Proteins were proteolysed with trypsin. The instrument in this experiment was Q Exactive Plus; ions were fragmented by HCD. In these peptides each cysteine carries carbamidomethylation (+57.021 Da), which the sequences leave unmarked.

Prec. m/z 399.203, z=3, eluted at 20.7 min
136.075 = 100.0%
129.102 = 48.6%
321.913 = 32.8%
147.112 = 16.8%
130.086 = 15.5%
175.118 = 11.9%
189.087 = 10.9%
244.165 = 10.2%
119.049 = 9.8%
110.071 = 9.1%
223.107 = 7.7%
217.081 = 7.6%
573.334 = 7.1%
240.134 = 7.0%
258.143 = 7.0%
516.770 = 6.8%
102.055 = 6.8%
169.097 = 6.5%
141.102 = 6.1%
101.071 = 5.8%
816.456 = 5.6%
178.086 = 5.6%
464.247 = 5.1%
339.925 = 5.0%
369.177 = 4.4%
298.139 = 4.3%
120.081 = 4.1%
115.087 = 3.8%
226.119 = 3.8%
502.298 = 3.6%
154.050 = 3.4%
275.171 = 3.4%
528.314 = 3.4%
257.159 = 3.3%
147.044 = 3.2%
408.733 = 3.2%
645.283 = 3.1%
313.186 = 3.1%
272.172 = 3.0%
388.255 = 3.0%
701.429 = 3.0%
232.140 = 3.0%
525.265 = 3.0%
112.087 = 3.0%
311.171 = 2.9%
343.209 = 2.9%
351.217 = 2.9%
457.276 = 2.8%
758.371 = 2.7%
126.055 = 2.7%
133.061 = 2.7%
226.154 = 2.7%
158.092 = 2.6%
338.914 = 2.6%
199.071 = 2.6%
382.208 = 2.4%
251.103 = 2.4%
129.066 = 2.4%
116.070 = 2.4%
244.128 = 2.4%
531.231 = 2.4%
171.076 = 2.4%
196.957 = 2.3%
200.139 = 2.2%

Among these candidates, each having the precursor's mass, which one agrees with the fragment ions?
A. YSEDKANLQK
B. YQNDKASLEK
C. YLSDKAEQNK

A
Matching b and y ions: 11 for A, 2 for B and 2 for C.

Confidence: confident, 99%
Ions assigned:
  136.075 Y immonium
  129.102 y1-18
  147.112 y1
  130.086 y1-17
  189.087 SE-28 internal
  223.107 a2
  217.081 SE internal
  573.334 y5
  258.143 y2-17
  516.770 y9^2
  102.055 E immonium
  101.071 Q immonium
  816.456 y7
  464.247 y8-18^2
  502.298 y4
  275.171 y2
  257.159 y2-18
  408.733 y7^2
  388.255 y3
  701.429 y6
  351.217 y6^2
  199.071 SE-18 internal
  251.103 b2
  244.128 DK internal
  200.139 KA internal